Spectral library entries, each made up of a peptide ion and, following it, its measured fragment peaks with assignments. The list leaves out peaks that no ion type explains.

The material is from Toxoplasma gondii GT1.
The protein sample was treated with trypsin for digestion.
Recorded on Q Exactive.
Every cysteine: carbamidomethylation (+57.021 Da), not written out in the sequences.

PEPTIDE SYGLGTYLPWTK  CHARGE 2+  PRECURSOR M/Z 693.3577
129.102 | 7 (y1-H2O); 136.075 | 24 (immonium Y); 143.117 | 15 (internal-GL-CO); 147.112 | 7 (y1);
159.091 | 4 (immonium W); 171.112 | 4 (internal-GL); 221.092 | 3 (internal-YG); 223.107 | 95 (a2);
230.148 | 4 (y2-H2O); 248.160 | 13 (y2); 251.102 | 34 (b2); 256.142 | 5 (internal-PW-CO);
284.138 | 14 (internal-PW); 290.112 | 2 (b3-H2O); 304.127 | 6 (internal-GTY-H2O); 308.123 | 58 (b3);
322.137 | 4 (internal-GTY); 385.185 | 11 (internal-PWT); 403.198 | 2 (b4-H2O); 417.211 | 2 (y3-NH3);
434.240 | 7 (y3); 513.282 | 8 (y4-H2O); 531.291 | 100 (y4); 559.307 | 2 (y10-H2O(2+));
644.375 | 14 (y5); 807.443 | 11 (y6); 837.415 | 2 (b8-H2O); 908.483 | 8 (y7);
947.500 | 7 (y8-H2O); 948.489 | 7 (y8-NH3); 965.503 | 39 (y8); 1117.592 | 4 (y10-H2O);
1135.614 | 24 (y10)
Match confidence: secure, 99%